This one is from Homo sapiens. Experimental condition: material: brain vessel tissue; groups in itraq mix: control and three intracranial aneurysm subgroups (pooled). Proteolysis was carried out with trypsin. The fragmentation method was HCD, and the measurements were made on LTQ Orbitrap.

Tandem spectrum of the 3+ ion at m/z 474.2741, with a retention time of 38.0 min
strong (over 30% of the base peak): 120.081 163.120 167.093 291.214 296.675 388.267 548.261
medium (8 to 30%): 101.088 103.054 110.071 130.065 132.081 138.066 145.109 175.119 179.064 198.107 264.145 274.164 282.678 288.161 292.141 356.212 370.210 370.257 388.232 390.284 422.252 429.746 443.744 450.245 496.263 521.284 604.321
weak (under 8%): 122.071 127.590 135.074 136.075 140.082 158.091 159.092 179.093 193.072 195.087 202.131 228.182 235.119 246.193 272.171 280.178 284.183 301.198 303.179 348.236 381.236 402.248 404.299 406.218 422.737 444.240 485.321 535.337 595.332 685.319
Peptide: [+144.1021]-RPH[+57.0215]FFFPK[+144.1021] (moderate, 75%) or another sequence or form (very low, 25%)
What each peak is: 388.267 is y2, 291.214 is y1, 296.675 is b3²⁺, 120.081 is imm. F, 145.109 is intact tag, 370.257 is y2-H2O, 370.210 is b4²⁺, 110.071 is imm. H, 288.161 is b3-NH3²⁺, 443.744 is b5²⁺, 535.337 is y3, 381.236 is b2-NH3